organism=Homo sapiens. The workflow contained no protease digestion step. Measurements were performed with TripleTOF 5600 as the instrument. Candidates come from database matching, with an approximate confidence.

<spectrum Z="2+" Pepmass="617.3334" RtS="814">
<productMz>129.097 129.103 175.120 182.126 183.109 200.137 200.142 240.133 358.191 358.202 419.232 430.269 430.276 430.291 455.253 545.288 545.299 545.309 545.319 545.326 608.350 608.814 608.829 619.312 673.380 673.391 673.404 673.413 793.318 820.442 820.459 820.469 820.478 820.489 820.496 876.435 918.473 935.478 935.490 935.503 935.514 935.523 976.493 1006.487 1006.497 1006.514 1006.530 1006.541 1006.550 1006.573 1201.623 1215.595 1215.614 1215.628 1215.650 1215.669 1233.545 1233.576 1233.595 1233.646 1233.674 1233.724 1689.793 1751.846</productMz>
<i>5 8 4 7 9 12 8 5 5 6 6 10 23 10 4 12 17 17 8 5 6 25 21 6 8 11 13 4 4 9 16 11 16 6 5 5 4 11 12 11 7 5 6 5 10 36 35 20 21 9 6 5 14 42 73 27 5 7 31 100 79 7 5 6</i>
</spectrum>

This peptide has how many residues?
It contains 11 residues.

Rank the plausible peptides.
1. QVADFKDALAR	firm, 99%

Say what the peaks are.
1006.53 -> y9+, 608.81 -> precursor-NH3++, 430.28 -> y4+, 545.31 -> y5+, 673.40 -> y6+, 200.14 -> a2+, 935.49 -> y8+, 820.47 -> y7+, 175.12 -> y1+, 918.47 -> y8-NH3+

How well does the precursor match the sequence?
+0.7 ppm, based on a calculated m/z of 617.3329.

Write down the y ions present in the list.
y1, y4, y5, y6, y7, y8 and y9.